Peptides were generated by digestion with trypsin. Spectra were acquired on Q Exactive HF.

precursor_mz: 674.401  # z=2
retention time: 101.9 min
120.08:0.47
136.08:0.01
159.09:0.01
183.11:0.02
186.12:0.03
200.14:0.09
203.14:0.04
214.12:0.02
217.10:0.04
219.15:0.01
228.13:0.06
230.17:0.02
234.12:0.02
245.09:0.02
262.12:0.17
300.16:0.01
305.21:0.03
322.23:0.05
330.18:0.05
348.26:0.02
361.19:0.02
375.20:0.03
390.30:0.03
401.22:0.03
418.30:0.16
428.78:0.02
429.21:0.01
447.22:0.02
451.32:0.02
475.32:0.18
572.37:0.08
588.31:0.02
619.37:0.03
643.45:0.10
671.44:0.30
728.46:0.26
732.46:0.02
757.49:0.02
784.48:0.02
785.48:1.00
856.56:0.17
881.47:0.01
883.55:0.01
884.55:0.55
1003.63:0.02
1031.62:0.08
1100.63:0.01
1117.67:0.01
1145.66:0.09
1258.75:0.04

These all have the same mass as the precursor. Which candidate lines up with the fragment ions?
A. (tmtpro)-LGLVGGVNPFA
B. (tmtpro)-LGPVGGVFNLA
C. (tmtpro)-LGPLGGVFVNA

Option B: (tmtpro)-LGPVGGVFNLA. Count of matched b and y ions: 3 for A, 11 for B and 4 for C.

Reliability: 99%
Annotated peaks: 120.08 -> immonium F, 200.14 -> int NL-CO, 203.14 -> y(2), 214.12 -> int VGG, 228.13 -> int NL, 234.12 -> int FN-CO, 262.12 -> int FN, 300.16 -> y(3)-NH3, 305.21 -> cleaved tag, 361.19 -> int VFN, 375.20 -> int FNL, 390.30 -> a(1), 418.30 -> b(1), 447.22 -> y(4)-NH3, 475.32 -> b(2), 572.37 -> b(3), 643.45 -> a(4), 671.44 -> b(4), 728.46 -> b(5), 757.49 -> a(6), 785.48 -> b(6), 856.56 -> a(7), 884.55 -> b(7), 1003.63 -> a(8), 1031.62 -> b(8), 1117.67 -> a(9), 1145.66 -> b(9), 1258.75 -> b(10)